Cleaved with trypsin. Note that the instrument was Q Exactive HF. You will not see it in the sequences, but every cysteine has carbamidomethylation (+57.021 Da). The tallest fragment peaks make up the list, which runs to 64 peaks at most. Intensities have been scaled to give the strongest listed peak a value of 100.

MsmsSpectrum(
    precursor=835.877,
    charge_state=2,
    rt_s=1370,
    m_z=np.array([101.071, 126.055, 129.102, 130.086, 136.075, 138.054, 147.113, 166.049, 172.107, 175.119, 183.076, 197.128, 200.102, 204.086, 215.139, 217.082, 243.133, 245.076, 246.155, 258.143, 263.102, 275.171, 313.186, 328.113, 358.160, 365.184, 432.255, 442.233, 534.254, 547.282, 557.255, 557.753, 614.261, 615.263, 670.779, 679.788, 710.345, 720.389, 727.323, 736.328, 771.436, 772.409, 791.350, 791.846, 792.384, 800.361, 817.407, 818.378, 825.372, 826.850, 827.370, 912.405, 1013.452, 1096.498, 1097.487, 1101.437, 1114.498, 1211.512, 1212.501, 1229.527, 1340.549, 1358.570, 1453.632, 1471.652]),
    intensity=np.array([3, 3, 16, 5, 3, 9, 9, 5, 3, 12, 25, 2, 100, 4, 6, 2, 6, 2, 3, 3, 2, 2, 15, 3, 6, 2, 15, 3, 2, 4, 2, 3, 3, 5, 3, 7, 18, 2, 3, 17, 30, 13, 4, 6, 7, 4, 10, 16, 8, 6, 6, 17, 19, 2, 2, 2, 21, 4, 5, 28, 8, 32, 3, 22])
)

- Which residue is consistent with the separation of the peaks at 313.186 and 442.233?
  The difference is 129.047, which corresponds to glutamate (E), residue mass 129.043.

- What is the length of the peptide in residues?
  Peptide length = 14 residues.

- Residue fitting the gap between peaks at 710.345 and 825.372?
  For a gap of 115.027, the match is aspartate (D), with residue mass 115.027.

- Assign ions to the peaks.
  y1 +K = 147.113, y3 +RE = 432.255, y4 +D = 547.282, y5 +Y = 710.345, y6 +D = 825.372, y7 +S = 912.405, y8 +T = 1013.452, y9 +T = 1114.498, y9++ = 557.753, y10 +D = 1229.527, y10++ = 615.263, y11 +E = 1358.570, y11++ = 679.788, y12 +I = 1471.652, y12++ = 736.328, y13++ +Q = 800.361, b2 +AQ = 200.102, b3 +I = 313.186, b4 +E = 442.233, b5 +D = 557.255, y1-H2O = 129.102, y1-NH3 = 130.086, y2-H2O = 258.143, y9-H2O = 1096.498, y10-H2O = 1211.512, y10-NH3 = 1212.501, y11-H2O = 1340.549, y11-H2O++ = 670.779, y12-H2O = 1453.632, y12-H2O++ = 727.323, y13-H2O++ = 791.350, y13-NH3++ = 791.846, b2-NH3 = 183.076, a2 = 172.107, prec-NH3++ = 827.370, internal IE-CO = 215.139, internal DT = 217.082, internal IE = 243.133, internal ED = 245.076, internal IED = 358.160, Q immonium = 101.071, Y immonium = 136.075

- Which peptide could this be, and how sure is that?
  AQIEDTTSDYDREK, probability 99%

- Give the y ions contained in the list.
  y1, y3, y4, y5, y6, y7, y8, y9, y10, y11, y12 and y13.

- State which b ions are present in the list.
  b2, b3, b4 and b5.

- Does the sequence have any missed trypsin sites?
  No cut occurred after R12, so the count is 1.